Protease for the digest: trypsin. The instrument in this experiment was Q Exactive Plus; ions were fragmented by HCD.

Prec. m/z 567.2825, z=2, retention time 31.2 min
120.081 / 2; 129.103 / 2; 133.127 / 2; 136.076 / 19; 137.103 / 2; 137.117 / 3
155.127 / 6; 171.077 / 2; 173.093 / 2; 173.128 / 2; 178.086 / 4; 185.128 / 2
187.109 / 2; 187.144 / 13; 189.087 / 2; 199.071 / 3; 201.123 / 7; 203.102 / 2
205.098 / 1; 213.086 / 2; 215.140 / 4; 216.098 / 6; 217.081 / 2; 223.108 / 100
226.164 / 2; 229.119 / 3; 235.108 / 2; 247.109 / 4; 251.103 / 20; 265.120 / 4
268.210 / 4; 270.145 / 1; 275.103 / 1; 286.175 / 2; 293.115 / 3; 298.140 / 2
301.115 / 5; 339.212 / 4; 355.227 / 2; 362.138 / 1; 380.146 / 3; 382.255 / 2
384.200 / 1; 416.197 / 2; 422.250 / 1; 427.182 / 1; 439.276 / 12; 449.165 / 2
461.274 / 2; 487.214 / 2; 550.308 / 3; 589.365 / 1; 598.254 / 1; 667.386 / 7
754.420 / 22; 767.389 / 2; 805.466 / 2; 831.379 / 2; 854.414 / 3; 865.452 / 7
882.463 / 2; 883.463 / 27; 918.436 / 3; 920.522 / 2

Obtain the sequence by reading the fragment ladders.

The 2+ precursor ion, m/z 567.2825, has neutral mass 1132.550 Da.

y series (read from the C-terminus; start 19.018, water plus a proton):
y1 155.127: +136.109 = K(+8.01)
y2 268.210: +113.083 = L/I
y3 382.255: +114.045 = N
y4 439.276: +57.021 = G
y6 667.386: +228.110 = a gap that could be D + L/I, or E + V, or M + P
y7 754.420: +87.034 = S
y8 883.463: +129.043 = E
MH+ exceeds the last y ion by 250.09, corresponding to a gap that could be C + F, or S + Y

b ladder as read from the N-terminus, with a proton (1.007) as the base:
b2 251.103: +250.096 = a gap that could be C + F, or S + Y
b3 380.146: +129.043 = E

Putting the steps together: <250.096>ES<228.110>GNLK[Label:13C(6)15N(2)]. This is not a full sequence. Leu and Ile weigh the same, so both are written L.

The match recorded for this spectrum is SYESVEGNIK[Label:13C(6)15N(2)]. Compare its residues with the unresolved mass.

SY accounts for the 250.096 gap (calc. 250.095).
VE accounts for the 228.110 gap (calc. 228.111).
Whole peptide: calculated 1132.549 Da, measured 1132.550.

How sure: 0.99
Peak identities: {"223.108": "a2", "883.463": "y8", "754.420": "y7", "251.103": "b2", "136.076": "immonium Y", "439.276": "y4", "865.452": "y8-H2O", "667.386": "y6", "201.123": "internal VE-CO", "155.127": "y1", "301.115": "internal EGN", "265.120": "internal YE-CO", "268.210": "y2", "550.308": "y5-H2O", "199.071": "internal ES-H2O", "137.117": "y1-H2O", "380.146": "b3", "293.115": "internal YE", "229.119": "internal VE", "449.165": "b4-H2O", "382.255": "y3", "189.087": "internal ES-CO", "187.109": "internal SV", "217.081": "internal ES", "422.250": "y4-NH3", "275.103": "internal YE-H2O", "362.138": "b3-H2O"}